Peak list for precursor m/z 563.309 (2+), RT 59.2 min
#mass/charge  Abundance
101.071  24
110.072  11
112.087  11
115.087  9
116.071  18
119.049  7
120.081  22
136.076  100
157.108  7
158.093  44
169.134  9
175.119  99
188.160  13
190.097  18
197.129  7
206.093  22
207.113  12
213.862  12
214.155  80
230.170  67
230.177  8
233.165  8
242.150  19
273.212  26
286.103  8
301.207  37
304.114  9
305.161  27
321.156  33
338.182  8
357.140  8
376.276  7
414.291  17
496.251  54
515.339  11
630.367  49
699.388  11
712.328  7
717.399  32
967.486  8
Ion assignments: 175.119 = y1, 338.182 = y2, 496.251 = y4, 712.328 = y6, 301.207 = b1, 414.291 = b2, 515.339 = b3, 630.367 = b4, 717.399 = b5, 157.108 = y1-H2O, 158.093 = y1-NH3, 321.156 = y2-NH3, 699.388 = b5-H2O, 273.212 = a1, 286.103 = internal-TDS-H2O, 304.114 = internal-TDS, 112.087 = imm. R-NH3, 136.076 = imm. Y, 230.170 = whole tag
Hits:
1) (+229.16)-AITDSAYR	confident, 99%
PTMs: a TMT 6/10/11-plex tag on the N-terminus | Chemical formula: C46[13C]4H81N12[15N]O16 | Monoisotopic mass: 1124.6029 Da | Explained intensity: 64% | Bond coverage: 7 of 7 | Precursor neutral mass: 1124.603 Da

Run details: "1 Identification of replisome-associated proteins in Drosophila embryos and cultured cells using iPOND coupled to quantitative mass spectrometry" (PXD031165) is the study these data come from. Organism: Drosophila melanogaster. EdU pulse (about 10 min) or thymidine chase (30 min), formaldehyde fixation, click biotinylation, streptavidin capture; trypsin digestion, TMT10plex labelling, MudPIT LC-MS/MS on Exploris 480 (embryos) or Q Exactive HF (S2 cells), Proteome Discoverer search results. The sample: material: whole embryos; time: 3-5 h after egg laying (post-MZT); extract: iPOND streptavidin pull-down of EdU-labelled nascent chromatin; multiplexed conditions: EdU pulse and thymidine chase replicates. Proteins were digested with trypsin. Fragmented by HCD.